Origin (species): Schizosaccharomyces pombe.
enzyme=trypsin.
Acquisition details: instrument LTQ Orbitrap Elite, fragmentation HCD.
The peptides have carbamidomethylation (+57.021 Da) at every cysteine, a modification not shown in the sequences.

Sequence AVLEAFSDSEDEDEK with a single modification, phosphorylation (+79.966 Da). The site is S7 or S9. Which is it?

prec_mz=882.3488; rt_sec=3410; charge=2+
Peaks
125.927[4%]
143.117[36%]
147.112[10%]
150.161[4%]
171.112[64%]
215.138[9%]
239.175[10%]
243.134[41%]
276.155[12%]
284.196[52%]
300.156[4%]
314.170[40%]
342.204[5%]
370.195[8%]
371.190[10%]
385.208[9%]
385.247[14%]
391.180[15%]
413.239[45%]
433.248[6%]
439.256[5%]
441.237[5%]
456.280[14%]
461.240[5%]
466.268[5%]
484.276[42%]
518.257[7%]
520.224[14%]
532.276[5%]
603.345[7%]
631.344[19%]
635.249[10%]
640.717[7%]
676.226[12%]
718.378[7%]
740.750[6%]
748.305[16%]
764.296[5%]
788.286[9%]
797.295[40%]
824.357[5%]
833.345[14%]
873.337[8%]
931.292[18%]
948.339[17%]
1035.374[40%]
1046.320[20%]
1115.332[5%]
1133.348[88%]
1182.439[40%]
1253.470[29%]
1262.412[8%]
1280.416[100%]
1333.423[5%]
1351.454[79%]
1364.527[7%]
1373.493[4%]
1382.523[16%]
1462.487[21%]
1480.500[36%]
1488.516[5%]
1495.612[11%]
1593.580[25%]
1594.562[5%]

S9 is the site: AVLEAFSDS[Phospho]EDEDEK. The observation of b7 at 718.378, y7 at 931.292 and y8 at 1046.320 is consistent with S9 and inconsistent with S7.

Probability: 98%
Labelled peaks: y10 1280.42, y9 1133.35, y11 1351.45, b2 171.11, b3 284.20, b4 413.24, b5 484.28, internal LE 243.13, y10-H3PO4 1182.44, y13(2+) 797.30, internal LEA 314.17, y9-H3PO4 1035.37, a2 143.12, y12 1480.50, y11-H3PO4 1253.47, y13 1593.58, y12-H2O 1462.49, y8 1046.32, b6 631.34, y7 931.29, y8-H3PO4 948.34, y12-H3PO4 1382.52, y13-H3PO4(2+) 748.31, y3 391.18, a5 456.28, a4 385.25, y4 520.22, y2 276.16, y11(2+) 676.23, y13-H3PO4 1495.61, y5 635.25, y1 147.11, y13-H2O(2+) 788.29, internal LE-CO 215.14, p-H2O(2+) 873.34, y10-H2O 1262.41, a6 603.35, b7 718.38, y10(2+) 640.72, y12(2+) 740.75, internal VLE 342.20, y9-H2O 1115.33, internal LEAF 461.24, y6 764.30, b5-H2O 466.27